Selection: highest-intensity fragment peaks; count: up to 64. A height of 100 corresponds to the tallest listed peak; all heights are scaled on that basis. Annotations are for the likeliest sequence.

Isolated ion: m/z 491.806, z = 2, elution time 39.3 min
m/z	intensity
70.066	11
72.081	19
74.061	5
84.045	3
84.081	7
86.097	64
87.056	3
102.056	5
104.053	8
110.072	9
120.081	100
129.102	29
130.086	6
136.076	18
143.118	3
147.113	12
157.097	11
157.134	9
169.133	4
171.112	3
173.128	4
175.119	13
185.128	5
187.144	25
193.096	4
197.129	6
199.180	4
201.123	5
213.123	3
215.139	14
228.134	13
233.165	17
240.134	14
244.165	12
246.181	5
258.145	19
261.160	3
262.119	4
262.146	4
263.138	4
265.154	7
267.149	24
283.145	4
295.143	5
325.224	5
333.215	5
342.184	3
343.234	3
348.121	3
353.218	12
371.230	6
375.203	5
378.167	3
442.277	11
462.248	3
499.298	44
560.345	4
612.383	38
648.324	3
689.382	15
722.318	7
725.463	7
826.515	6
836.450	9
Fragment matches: 70.07 immonium P | 72.08 immonium V | 74.06 immonium T | 86.10 immonium L/I | 129.10 a2 | 143.12 int LG-CO | 157.10 b2 | 171.11 int LG | 173.13 int VT-CO | 175.12 y1 | 187.14 int TI-CO | 197.13 int TI-H2O | 201.12 int VT | 215.14 int TI | 240.13 b3-H2O | 258.15 b3 | 343.23 a4 | 353.22 b4-H2O | 371.23 b4 | 442.28 y4 | 499.30 y5 | 612.38 y6 | 725.46 y7 | 826.52 y8
Potential peptides: {"GVTILGPGLR": 0.99}
PTMs: none; Calculated monoisotopic mass: 981.5971 Da; Intensity explained: 50%; Backbone bonds with an ion: 6 of 9; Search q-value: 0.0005; Taxon: Psylliodes chrysocephalus; Neutral mass: 981.597 Da

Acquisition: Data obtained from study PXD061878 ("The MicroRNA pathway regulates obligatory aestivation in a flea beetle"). Material from Psylliodes chrysocephalus was analysed. Sample conditions: material: whole body, adult females (pool of 4). Cleaved with trypsin. Instrument: Q Exactive (fragmentation by HCD).